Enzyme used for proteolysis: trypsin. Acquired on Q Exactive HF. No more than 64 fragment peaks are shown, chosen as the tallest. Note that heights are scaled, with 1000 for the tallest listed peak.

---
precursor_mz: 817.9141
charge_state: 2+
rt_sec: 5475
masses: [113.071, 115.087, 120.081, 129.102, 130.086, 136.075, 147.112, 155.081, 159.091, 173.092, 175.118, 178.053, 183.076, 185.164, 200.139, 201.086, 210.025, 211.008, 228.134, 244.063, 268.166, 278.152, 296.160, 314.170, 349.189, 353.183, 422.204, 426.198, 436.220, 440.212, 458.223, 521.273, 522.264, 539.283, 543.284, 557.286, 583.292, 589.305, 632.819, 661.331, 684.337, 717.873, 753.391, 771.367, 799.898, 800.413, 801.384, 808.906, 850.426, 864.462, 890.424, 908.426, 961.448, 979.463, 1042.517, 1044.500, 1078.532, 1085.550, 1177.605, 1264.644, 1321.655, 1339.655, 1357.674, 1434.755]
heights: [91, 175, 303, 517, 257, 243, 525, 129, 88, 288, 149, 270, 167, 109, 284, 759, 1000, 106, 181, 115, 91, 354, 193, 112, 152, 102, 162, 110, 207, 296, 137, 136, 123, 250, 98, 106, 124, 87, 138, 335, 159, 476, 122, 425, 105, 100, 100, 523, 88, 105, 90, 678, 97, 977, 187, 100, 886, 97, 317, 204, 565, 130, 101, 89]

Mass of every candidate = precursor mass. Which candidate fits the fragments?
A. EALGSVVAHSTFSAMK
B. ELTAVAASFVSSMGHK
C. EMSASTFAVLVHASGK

Choose A, EALGSVVAHSTFSAMK. Matched b and y ion counts: 25 for A, 3 for B and 2 for C.

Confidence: firm
Interpreted peaks:
immonium F 120.081
y1-H2O 129.102
y1-NH3 130.086
y1 147.112
a2 173.092
b2-H2O 183.076
b2 201.086
y2 278.152
b3-H2O 296.160
b3 314.170
y3 349.189
b4-H2O 353.183
y4 436.220
b5-H2O 440.212
b5 458.223
b6-H2O 539.283
b6 557.286
y5 583.292
y11(2+) 589.305
y12(2+) 632.819
y13(2+) 661.331
y6 684.337
y14(2+) 717.873
y15(2+) 753.391
y7 771.367
precursor-H2O(2+) 808.906
b9 864.462
y8-H2O 890.424
y8 908.426
y9-H2O 961.448
y9 979.463
y10 1078.532
y11 1177.605
y12 1264.644
y13 1321.655
b14-H2O 1339.655
b14 1357.674
y14 1434.755